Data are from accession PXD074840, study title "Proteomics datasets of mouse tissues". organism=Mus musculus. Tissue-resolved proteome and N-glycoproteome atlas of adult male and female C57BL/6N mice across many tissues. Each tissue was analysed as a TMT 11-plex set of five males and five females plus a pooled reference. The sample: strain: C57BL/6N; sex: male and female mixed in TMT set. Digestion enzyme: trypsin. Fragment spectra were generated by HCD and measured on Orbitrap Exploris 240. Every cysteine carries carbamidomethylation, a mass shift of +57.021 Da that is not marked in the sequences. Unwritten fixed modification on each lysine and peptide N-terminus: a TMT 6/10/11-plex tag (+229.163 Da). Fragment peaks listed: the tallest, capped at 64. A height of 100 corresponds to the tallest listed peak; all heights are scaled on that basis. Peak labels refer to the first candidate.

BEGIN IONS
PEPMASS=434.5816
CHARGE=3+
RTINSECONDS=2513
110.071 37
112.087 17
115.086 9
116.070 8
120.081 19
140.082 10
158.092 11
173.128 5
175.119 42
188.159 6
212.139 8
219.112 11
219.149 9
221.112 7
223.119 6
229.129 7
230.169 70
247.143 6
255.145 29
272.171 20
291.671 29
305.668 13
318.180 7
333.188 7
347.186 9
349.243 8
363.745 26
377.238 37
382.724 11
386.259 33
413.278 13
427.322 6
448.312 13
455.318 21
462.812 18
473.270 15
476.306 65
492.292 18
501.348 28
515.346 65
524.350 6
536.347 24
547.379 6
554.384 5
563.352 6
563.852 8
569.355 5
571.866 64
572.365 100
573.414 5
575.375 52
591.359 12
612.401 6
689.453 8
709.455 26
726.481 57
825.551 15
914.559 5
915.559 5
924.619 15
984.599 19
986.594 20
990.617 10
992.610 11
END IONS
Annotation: 175.119 (y1 +R) | 492.292 (y4 +FVA) | 591.359 (y5 +V) | 473.270 (b2 +WG) | 305.668 (b3^2 +H) | 158.092 (y1-NH3) | 229.129 (y2-NH3) | 347.186 (b4-H2O^2) | 110.071 (Imm-H) | 112.087 (Imm-R-NH3) | 120.081 (Imm-F) | 230.169 (whole tag)
Candidate: WGHTVFVAR
Reliability: 0.90
Mods: only the fixed ones
Calculated monoisotopic mass: 1300.7243 Da
Mass error: -1.0 ppm
Backbone bonds with an ion: 5 of 8
From protein: Aspartate dehydrogenase domain-containing protein (Aspdh, Q9DCQ2)
Residues: 121-129
Taxon: Mus musculus
Likely interfering peptide: FVVPKPR [z=3] - 272.171 (y2) | 476.306 (b2) | 575.375 (b3) | 726.481 (y4) | 825.551 (y5) | 924.619 (y6)